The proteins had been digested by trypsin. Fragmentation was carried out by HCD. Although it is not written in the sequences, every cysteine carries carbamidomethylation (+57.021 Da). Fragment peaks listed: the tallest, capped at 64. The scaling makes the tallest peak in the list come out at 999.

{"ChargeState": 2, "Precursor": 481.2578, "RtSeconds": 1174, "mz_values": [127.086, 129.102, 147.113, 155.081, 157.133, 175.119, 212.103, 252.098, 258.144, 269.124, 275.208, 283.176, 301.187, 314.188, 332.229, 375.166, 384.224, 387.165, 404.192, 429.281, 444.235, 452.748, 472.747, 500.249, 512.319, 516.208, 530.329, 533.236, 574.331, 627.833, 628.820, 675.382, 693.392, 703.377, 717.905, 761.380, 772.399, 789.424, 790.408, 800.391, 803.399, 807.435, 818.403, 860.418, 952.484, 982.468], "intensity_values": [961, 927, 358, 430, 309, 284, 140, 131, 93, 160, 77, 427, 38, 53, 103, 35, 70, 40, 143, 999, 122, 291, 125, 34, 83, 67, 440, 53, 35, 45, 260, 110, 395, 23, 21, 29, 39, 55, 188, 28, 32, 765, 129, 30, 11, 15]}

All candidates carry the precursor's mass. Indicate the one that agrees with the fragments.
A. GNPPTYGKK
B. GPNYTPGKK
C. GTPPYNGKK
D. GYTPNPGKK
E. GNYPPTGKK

Answer: B, GPNYTPGKK. Number of matched b and y ions: 6 for A, 11 for B, 4 for C, 6 for D and 5 for E.

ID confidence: almost certain
Matched peaks: 127.09 = a2 | 129.10 = y1-H2O | 147.11 = y1 | 155.08 = b2 | 212.10 = internal PN | 252.10 = b3-NH3 | 269.12 = b3 | 275.21 = y2 | 283.18 = internal PGK | 332.23 = y3 | 375.17 = internal PNY | 384.22 = internal TPGK | 429.28 = y4 | 444.24 = y8-NH3 2+ | 452.75 = y8 2+ | 472.75 = precursor-NH3 2+ | 512.32 = y5-H2O | 516.21 = b5-NH3 | 530.33 = y5 | 533.24 = b5 | 675.38 = y6-H2O | 693.39 = y6 | 789.42 = y7-H2O | 790.41 = y7-NH3 | 807.44 = y7